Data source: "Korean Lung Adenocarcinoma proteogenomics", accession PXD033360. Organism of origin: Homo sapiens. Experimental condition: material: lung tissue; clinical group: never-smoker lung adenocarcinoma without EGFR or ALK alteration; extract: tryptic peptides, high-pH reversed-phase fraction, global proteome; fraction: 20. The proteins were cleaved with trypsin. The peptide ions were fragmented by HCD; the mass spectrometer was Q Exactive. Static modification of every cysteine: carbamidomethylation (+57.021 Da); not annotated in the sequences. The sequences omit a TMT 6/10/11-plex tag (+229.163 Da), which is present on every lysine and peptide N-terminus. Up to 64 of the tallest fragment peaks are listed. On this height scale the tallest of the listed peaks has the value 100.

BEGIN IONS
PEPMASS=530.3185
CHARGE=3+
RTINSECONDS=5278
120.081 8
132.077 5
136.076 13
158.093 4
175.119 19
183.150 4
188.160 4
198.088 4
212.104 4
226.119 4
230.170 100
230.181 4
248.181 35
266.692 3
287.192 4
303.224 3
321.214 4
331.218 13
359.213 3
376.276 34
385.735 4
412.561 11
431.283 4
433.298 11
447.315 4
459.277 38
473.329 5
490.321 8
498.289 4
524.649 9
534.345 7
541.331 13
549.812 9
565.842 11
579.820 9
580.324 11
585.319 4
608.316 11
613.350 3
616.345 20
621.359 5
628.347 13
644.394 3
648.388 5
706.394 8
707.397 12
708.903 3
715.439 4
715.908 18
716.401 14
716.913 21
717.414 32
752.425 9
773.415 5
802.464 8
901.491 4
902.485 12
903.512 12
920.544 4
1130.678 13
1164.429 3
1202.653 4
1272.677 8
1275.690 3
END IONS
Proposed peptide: TQPITSAERK, 98%
Mods: only the fixed ones; Chemical formula: C63[13C]8H123N17[15N]2O21; Calculated mass: 1587.9350 Da; Error: -0.8 ppm; Bonds covered: 5 of 9; Protein: Supervillin (SVIL, O95425); Species: Homo sapiens; Observed mass: 1587.934 Da; Residues the ladder does not order: P3-I4, T5-E8
Ion assignments: cleaved tag = 230.170; y2++ = 266.692; a1 = 303.224; b1 = 331.218; y1 = 376.276; a2 = 431.283; b2 = 459.277; p-NH3+++ = 524.649; y8++ = 565.842; y9-NH3++ = 621.359; y3-NH3 = 644.394; y5-NH3 = 802.464; y6-NH3 = 903.512; y6 = 920.544; y8 = 1130.678